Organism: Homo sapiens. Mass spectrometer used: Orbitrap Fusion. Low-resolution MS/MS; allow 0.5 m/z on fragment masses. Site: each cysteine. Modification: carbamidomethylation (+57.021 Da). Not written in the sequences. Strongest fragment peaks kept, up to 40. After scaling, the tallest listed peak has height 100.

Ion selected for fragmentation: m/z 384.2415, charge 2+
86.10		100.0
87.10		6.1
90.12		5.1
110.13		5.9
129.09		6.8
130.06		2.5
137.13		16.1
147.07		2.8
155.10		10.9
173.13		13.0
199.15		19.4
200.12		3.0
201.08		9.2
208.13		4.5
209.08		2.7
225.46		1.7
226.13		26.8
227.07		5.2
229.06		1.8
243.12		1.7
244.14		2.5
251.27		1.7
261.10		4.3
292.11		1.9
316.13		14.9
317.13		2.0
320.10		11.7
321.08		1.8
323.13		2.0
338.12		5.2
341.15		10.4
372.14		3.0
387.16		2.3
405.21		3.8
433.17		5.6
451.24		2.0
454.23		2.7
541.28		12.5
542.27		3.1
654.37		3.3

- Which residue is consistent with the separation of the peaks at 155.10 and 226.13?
  It works out to 71.03, which fits alanine (A) (residue mass 71.04).

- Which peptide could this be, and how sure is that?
  IISLDAK[Label:13C(6)15N(2)], firm, 99%

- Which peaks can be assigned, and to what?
  y1-H2O at 137.13 | y1 at 155.10 | a2 at 199.15 | y2-H2O at 208.13 | y2 at 226.13 | y3-H2O at 323.13 | y3 at 341.15 | y4 at 454.23 | y5 at 541.28 | b5 at 542.27 | y6 at 654.37